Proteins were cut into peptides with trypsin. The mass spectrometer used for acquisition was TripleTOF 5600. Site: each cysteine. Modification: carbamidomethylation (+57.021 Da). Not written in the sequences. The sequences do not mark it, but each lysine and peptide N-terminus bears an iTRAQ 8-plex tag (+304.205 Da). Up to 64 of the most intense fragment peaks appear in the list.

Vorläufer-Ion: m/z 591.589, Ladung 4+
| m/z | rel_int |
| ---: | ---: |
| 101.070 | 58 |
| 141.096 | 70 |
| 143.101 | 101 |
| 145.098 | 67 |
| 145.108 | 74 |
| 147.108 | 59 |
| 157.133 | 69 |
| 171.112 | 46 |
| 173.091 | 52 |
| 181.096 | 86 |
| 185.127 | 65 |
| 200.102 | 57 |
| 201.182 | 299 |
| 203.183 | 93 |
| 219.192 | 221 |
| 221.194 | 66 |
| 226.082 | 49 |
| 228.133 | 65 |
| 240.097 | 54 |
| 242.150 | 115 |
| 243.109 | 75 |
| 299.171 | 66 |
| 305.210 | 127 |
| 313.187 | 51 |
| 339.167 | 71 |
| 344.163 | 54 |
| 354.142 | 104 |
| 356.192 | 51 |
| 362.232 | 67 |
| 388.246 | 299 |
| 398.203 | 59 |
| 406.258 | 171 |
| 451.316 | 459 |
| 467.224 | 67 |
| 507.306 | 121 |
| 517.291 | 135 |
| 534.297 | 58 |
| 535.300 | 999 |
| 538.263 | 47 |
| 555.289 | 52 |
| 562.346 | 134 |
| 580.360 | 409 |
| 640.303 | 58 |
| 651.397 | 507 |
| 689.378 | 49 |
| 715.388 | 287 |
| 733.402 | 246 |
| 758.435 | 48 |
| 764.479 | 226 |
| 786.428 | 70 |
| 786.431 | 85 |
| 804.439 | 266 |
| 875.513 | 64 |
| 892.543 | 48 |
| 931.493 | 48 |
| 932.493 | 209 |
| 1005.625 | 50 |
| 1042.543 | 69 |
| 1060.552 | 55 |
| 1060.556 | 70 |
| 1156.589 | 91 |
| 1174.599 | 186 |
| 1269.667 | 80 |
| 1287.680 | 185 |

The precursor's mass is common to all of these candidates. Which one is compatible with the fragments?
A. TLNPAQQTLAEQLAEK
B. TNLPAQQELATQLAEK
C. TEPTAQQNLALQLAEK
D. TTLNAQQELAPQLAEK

Option C. Matched ions (b and y): 6 for A, 6 for B, 14 for C and 7 for D.

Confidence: 99%
Assigned peaks:
b2	535.30
y3	651.40
y1	451.32
y2	580.36
b4-H2O	715.39
b5	804.44
b4	733.40
y4	764.48
b6	932.49
b8	1174.60
b9	1287.68
b1	406.26
b2-H2O	517.29
y2-H2O	562.35
cleaved tag	305.21
a2	507.31
internal-LQ	242.15
b8-H2O	1156.59
b5-H2O	786.43
b9-H2O	1269.67
internal-QN	243.11
b7	1060.56
internal-LA-CO	157.13
b7-H2O	1042.54
internal-TA-CO	145.10
internal-NLA	299.17
internal-LA	185.13
internal-NL	228.13
y5-NH3	875.51
internal-PTAQ	398.20
imm Q	101.07
internal-PTAQQN	640.30
internal-AQ	200.10
internal-TA	173.09
internal-ALQ	313.19
internal-QNL	356.19
y6	1005.63
y5	892.54